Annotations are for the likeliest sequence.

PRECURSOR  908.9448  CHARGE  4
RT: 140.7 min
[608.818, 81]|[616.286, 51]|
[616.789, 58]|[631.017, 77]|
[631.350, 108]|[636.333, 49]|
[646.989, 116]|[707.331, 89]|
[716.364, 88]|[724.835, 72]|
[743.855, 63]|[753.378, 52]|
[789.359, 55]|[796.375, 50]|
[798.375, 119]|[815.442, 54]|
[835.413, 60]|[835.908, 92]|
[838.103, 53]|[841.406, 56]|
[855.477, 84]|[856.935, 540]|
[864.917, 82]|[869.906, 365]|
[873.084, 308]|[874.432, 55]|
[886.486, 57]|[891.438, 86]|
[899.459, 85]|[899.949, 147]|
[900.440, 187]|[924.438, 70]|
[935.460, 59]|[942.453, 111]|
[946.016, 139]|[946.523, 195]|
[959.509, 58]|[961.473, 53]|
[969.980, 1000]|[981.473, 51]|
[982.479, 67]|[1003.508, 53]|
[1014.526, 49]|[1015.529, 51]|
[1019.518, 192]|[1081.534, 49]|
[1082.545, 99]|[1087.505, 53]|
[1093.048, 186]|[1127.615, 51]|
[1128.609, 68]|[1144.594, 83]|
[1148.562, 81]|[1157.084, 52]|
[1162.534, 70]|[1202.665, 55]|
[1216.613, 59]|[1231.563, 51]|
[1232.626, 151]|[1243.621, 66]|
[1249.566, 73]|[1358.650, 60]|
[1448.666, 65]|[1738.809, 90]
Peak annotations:
  636.333 y6+
  1232.626 y12+
  864.917 y16++
  969.980 y18++
  646.989 y18+++
  1019.518 y19++
  1093.048 y20++
  1157.084 y21++
  841.406 b8+
  942.453 b9+
  1162.534 b11+
  1249.566 b12+
  1448.666 b14+
  724.835 b14++
  798.375 b15++
  1003.508 b19++
  961.473 y18-NH3++
  1148.562 y21-NH3++
  924.438 b9-H2O+
  1087.505 b10-H2O+
  1231.563 b12-H2O+
  616.286 b12-H2O++
  789.359 b15-H2O++
  707.331 int PITEEH
  616.789 b12-H2O++ iso1
Best candidate: VVHTSTSETYGSAQFVPITEEHPQVGQSPYAASK
Confidence: 90%
Also possible: none in contention
Calculated mass: 3631.7431 Da
Matched intensity: 43%
Bonds covered: 12 of 33

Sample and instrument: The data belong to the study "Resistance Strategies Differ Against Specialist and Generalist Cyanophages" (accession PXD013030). Recorded for this sample: organism: Synechococcus; treatment: uninfected. The enzyme used for digestion was trypsin. For these measurements the instrument was Q Exactive and fragmentation was done by HCD.